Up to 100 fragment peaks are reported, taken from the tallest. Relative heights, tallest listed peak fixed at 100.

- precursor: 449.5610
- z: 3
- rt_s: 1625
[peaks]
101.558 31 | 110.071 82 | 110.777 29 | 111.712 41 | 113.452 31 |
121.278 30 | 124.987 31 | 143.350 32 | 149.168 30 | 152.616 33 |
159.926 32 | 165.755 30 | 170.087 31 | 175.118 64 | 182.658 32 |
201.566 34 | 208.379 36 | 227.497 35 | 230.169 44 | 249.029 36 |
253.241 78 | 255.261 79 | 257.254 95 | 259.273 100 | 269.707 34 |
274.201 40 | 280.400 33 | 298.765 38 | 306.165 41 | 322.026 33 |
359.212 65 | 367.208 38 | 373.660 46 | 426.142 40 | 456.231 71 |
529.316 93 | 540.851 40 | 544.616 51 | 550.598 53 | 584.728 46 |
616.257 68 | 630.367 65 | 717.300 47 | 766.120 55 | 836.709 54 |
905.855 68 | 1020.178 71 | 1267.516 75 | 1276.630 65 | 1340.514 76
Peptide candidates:
- [TMT6plex]-EIGTTC[Carbamidomethyl]SGHR, probability 0.99
PTMs: a TMT 6/10/11-plex tag on the N-terminus and carbamidomethylation on C6; Elemental formula: C51[13C]4H92N17[15N]O19S; Neutral mass: 1345.661 Da
Interpreted peaks:
110.071  H immonium
175.118  y1
230.169  cleaved tag
359.212  b1
456.231  y4
529.316  b3
616.257  y5
630.367  b4
717.300  y6

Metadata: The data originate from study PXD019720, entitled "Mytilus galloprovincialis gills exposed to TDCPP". Organism of origin: Mytilus galloprovincialis. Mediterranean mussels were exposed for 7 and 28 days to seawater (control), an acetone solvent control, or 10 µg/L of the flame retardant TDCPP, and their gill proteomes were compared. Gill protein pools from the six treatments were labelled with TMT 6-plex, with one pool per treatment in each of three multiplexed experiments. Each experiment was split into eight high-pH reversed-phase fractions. Sample conditions: run type: fraction series; material: gills; mixed conditions: control, solvent control (acetone) and TDCPP 10 µg/L at 7 and 28 days; extract: high pH reversed-phase peptide fraction; fraction: fraction 8. The enzyme used for digestion was trypsin. The instrument was LTQ Orbitrap Elite.